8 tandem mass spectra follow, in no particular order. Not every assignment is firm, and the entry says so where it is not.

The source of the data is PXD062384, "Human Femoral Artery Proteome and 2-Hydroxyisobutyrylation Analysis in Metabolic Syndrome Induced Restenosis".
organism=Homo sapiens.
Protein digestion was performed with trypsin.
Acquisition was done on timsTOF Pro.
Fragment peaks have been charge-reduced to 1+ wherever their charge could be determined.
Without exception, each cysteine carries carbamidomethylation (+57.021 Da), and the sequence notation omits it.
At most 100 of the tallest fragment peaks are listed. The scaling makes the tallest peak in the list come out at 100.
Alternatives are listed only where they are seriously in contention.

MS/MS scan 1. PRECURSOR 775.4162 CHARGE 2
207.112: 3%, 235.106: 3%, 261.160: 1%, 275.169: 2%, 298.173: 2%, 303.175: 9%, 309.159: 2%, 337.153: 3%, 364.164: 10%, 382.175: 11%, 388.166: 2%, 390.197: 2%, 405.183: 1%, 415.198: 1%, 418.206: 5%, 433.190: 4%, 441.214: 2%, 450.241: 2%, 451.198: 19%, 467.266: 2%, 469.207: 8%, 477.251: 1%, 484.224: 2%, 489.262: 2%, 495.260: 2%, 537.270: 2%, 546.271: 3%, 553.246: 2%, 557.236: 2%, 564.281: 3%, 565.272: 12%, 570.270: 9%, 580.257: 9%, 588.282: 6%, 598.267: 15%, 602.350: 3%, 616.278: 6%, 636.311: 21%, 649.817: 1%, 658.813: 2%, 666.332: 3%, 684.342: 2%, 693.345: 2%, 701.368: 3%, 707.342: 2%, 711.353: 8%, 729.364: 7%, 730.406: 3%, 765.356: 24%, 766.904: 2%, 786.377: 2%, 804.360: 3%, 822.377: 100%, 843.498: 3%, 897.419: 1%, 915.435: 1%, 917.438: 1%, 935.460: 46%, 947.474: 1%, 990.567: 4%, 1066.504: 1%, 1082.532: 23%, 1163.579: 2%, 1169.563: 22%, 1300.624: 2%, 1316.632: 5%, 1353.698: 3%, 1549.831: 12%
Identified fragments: [(275.169, "y3"), (390.197, "y4"), (489.262, "y5"), (602.350, "y6"), (730.406, "y7"), (843.498, "y8"), (990.567, "y9"), (1353.698, "y12"), (298.173, "b3"), (707.342, "b6"), (766.904, "precursor-17^2")]
Best hit: PVTDFFLQLVDAGK
Probability: 90%
Modifications: none; Bonds covered: 9 of 13; Residues the ladder does not order: P1-V2, D4-F5, A12-K14

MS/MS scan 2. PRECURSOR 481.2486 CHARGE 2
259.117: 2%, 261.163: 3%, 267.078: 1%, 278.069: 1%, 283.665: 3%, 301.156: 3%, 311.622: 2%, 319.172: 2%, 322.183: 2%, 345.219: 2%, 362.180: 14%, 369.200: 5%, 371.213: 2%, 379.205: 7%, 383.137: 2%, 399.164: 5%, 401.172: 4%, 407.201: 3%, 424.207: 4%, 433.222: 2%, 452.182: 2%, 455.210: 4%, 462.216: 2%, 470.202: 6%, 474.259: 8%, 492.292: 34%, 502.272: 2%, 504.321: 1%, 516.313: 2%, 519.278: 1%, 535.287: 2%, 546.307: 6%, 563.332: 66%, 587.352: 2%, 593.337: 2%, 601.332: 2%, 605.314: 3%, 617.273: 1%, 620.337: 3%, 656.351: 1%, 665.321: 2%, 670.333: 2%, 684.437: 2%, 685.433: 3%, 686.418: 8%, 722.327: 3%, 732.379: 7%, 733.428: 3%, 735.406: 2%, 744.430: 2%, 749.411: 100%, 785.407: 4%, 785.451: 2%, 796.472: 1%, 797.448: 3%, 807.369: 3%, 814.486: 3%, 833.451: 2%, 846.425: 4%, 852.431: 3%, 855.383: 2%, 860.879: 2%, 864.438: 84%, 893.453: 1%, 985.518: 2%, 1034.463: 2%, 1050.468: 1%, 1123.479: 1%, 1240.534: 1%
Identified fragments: [(379.205, "y3"), (492.292, "y4"), (563.332, "y5"), (749.411, "y6"), (864.438, "y7"), (399.164, "b3"), (470.202, "b4"), (362.180, "y3-17"), (546.307, "y5-17"), (732.379, "y6-17"), (846.425, "y7-18"), (424.207, "y7-17^2")]
Best hit: PDWAIFGR
Probability: 99%
Modifications: none; Bonds covered: 5 of 7; Residues the ladder does not order: F6-R8

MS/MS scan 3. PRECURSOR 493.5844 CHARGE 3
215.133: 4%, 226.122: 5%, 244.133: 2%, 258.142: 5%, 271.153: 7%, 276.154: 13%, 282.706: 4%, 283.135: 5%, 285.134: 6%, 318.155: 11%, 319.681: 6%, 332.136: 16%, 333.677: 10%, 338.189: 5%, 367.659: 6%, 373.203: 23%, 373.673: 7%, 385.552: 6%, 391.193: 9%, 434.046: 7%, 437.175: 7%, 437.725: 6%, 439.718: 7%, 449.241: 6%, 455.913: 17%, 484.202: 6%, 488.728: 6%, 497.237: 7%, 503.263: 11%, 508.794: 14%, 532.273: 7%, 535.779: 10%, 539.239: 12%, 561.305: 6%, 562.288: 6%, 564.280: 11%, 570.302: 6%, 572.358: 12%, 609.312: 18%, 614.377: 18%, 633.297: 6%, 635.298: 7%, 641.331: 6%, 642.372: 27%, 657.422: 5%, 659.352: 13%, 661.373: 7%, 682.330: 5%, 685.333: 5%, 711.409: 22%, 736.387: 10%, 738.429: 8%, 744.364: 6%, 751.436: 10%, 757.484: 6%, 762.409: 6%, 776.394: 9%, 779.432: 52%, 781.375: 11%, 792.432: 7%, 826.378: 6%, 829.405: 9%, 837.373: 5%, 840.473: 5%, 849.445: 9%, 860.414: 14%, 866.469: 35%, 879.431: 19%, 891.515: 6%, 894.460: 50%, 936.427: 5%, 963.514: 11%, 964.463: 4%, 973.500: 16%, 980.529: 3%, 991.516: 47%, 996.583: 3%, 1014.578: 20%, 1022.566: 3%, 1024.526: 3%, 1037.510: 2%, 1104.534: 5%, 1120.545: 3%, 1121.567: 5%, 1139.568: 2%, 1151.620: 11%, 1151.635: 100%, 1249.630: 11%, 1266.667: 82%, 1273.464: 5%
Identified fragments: [(276.154, "y2"), (373.203, "y3"), (711.409, "y7"), (1014.578, "y9"), (1151.635, "y10"), (1266.667, "y11"), (936.427, "b8"), (497.237, "b9^2"), (258.142, "y2-18"), (1249.630, "y11-17")]
Best hit: DPN[Deamidated]HFRPAGLPEK
Probability: 95%
Modifications: deamidation on N3; Bonds covered: 8 of 12; Residues the ladder does not order: D1-P2, F5-R6, P7-A8, E12-K13

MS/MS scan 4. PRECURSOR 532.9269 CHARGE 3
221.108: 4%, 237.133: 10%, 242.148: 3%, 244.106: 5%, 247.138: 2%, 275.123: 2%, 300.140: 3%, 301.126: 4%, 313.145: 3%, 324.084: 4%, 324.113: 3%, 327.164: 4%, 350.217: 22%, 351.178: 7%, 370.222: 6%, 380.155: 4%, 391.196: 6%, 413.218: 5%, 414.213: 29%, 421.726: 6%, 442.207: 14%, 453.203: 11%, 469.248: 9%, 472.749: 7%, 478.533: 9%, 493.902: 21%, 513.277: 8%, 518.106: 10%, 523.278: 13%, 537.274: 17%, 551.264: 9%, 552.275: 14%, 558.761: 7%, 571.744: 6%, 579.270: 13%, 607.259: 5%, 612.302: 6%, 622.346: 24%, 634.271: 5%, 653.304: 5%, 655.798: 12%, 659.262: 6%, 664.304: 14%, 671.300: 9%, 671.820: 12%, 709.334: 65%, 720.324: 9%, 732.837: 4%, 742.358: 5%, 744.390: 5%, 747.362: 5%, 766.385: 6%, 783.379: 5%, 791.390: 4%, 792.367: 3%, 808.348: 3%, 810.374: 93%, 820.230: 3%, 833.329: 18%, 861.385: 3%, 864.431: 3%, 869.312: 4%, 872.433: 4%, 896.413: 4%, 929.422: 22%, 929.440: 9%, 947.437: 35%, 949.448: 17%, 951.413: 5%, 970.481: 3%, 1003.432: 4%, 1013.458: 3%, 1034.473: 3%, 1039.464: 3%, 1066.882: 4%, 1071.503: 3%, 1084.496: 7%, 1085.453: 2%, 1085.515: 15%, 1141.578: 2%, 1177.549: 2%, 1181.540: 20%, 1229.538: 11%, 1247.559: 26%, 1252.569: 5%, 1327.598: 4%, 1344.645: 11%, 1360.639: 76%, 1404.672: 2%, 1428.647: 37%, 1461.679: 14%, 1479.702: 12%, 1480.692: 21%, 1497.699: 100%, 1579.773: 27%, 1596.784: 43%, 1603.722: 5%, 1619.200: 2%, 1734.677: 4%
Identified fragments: [(537.274, "y4"), (709.334, "y6"), (810.374, "y7"), (947.437, "y8"), (1084.496, "y9"), (1247.559, "y10"), (1360.639, "y11"), (1497.699, "y12"), (237.133, "b2"), (350.217, "b3"), (513.277, "b4"), (792.367, "y7-18"), (929.422, "y8-18"), (1229.538, "y10-18"), (671.820, "y11-18^2"), (1479.702, "y12-18"), (1480.692, "y12-17"), (579.270, "b10-17^2"), (1404.672, "b12-18"), (275.123, "internal HH"), (414.213, "internal HIY")]
Best hit: VHIYHHTGN[Deamidated]NTFR
Probability: 95%
Modifications: deamidation on N9; Bonds covered: 8 of 12; Residues the ladder does not order: G8-N9, N10-R13

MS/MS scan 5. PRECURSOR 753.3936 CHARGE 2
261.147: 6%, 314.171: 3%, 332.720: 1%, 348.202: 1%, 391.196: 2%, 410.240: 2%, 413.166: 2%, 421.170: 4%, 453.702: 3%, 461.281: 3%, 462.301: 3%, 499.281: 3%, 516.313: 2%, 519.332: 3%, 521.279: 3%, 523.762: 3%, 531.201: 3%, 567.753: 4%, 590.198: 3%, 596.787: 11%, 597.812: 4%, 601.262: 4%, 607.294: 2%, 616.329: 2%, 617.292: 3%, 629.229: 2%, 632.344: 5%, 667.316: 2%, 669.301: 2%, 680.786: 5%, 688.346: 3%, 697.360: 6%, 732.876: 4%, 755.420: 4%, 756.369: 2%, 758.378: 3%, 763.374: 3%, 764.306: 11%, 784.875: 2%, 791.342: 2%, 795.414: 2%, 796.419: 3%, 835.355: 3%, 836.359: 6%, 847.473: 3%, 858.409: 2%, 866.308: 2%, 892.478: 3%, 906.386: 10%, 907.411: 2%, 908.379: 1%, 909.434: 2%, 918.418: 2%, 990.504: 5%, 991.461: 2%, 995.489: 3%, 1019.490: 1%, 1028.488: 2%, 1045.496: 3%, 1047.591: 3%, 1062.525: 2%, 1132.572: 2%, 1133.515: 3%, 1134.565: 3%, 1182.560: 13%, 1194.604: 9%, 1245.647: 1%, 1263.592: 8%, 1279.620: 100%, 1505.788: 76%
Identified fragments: [(516.313, "y5"), (1045.496, "y9"), (1182.560, "y10"), (1279.620, "y11"), (461.281, "b4"), (1132.572, "b10"), (1245.647, "b11"), (499.281, "y5-17"), (1028.488, "y9-17"), (688.346, "y12-17^2"), (858.409, "b7-17"), (1505.788, "precursor"), (348.202, "internal IPH"), (421.170, "internal YN[Deamidated]AA"), (764.306, "internal PHHNYN[Deamidated]")]
Best hit: IIPHHNYN[Deamidated]AAINK
Probability: 35%
Competing matches: IIPHHN[Deamidated]YNAAINK (prob. 20%)
Localization is not certain.

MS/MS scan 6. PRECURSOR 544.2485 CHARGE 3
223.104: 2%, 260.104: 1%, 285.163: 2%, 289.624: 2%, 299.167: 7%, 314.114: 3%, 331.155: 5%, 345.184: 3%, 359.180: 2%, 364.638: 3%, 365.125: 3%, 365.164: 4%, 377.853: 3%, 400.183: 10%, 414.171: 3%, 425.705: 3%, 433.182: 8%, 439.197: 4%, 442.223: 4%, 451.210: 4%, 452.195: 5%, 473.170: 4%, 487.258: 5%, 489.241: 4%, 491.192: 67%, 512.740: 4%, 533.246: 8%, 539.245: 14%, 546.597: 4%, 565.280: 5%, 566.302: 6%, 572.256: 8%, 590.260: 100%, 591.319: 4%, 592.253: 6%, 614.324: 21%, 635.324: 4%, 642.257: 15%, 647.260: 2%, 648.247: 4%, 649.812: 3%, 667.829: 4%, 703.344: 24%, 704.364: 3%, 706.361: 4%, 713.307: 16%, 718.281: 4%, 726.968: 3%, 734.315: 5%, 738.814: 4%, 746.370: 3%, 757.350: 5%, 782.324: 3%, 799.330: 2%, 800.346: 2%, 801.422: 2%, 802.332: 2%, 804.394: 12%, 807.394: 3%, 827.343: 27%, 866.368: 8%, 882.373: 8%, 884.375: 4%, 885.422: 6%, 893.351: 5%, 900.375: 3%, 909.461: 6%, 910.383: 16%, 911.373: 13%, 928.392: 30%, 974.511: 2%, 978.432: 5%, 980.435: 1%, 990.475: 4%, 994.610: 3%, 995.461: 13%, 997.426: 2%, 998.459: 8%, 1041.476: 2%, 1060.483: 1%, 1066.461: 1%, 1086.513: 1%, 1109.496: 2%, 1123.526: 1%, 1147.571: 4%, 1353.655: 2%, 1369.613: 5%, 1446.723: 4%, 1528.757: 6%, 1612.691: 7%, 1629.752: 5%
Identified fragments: [(491.192, "y4"), (590.260, "y5"), (703.344, "y6"), (804.394, "y7"), (1369.613, "y13"), (642.257, "b6"), (713.307, "b7"), (827.343, "b8"), (414.171, "b8^2"), (928.392, "b9"), (1041.476, "b10"), (572.256, "y5-18"), (451.210, "y8-17^2"), (910.383, "b9-18"), (911.373, "b9-17"), (1123.526, "b11-17"), (260.104, "internal VC")]
Best hit: FNAHGDANTIVCN[Ammonia-loss]SK
Probability: 75%

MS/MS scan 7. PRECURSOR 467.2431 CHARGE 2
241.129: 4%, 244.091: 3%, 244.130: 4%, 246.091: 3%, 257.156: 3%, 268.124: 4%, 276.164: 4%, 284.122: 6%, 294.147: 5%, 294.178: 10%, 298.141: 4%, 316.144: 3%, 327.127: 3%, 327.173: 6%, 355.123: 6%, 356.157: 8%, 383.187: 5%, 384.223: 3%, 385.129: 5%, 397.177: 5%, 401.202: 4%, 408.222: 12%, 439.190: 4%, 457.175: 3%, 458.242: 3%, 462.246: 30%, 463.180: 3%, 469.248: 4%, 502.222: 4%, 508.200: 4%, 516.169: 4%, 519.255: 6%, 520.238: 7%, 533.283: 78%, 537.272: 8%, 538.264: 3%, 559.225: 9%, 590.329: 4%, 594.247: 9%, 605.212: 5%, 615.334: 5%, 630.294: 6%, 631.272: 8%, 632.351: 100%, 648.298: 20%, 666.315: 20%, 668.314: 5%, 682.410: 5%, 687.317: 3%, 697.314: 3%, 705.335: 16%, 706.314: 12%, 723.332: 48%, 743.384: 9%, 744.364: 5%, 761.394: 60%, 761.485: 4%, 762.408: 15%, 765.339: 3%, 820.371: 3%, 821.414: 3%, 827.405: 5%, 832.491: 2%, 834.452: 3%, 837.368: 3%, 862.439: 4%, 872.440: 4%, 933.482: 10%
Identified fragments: [(276.164, "y2"), (462.246, "y3"), (533.283, "y4"), (632.351, "y5"), (761.394, "y6"), (862.439, "y7"), (401.202, "b4"), (743.384, "y6-18"), (744.364, "y6-17"), (284.122, "b3-18"), (458.242, "precursor-18^2"), (933.482, "precursor")]
Best hit: ATEVAWTR
Probability: 99%
Modifications: none; Bonds covered: 6 of 7; Residues the ladder does not order: T7-R8

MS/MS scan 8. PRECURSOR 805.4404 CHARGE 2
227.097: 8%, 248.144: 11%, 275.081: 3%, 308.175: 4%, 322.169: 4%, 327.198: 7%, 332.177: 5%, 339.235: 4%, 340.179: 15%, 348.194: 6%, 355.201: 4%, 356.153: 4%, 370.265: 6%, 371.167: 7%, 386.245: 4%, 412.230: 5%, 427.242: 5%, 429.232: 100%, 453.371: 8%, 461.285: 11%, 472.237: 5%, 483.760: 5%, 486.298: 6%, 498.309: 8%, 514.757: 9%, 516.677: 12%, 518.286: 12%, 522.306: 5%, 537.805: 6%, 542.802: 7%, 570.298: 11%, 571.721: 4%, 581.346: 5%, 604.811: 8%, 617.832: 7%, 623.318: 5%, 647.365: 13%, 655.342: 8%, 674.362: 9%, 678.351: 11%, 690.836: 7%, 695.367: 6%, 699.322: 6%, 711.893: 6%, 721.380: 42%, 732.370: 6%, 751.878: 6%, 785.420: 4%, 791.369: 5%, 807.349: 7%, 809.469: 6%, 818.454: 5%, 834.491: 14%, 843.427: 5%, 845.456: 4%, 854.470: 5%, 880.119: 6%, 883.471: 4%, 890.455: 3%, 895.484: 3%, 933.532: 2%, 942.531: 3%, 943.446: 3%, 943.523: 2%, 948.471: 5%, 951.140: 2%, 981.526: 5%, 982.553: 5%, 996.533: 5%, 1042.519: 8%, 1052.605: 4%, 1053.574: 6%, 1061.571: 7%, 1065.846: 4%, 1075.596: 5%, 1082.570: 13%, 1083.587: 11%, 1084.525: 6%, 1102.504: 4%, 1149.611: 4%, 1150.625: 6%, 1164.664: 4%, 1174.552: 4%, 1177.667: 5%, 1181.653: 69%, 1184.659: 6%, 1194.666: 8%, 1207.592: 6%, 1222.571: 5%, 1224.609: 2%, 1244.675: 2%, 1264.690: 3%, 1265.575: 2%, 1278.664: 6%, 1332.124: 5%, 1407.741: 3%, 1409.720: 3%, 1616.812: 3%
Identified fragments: no assignments
Best hit: unidentified